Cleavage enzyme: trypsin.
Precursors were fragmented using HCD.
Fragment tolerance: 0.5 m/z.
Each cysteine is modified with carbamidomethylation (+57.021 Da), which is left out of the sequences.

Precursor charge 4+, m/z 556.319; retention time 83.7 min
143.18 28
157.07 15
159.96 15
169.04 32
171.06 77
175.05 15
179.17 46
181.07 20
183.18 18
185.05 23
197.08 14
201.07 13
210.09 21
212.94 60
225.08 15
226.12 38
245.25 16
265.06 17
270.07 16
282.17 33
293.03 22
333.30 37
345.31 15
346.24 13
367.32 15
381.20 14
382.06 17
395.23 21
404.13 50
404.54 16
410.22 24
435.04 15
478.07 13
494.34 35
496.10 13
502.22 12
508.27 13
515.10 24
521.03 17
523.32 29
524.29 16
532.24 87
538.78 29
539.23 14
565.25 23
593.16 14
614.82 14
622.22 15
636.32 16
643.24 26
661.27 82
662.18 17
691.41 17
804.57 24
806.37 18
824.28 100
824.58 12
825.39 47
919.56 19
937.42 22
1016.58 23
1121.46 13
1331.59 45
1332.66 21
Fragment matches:
y7	824.28
y5	532.24
y6	661.27
b2	171.06
y4	404.13
y12	1331.59
y3	333.30
y6-H2O or b13^2	643.24
y8	937.42
y12+i	1332.66
y7-H2O	806.37
y6+i	662.18
b14-NH3^2 or b14-H2O^2	691.41
b3	270.07
y1	175.05
y1-H2O	157.07
b4	367.32
y10	1121.46
Best hit: AVVPDPALKPLALLYEQAASR, firm, 99%
PTMs: none
Intensity explained: 40%
Bond coverage: 12 of 20
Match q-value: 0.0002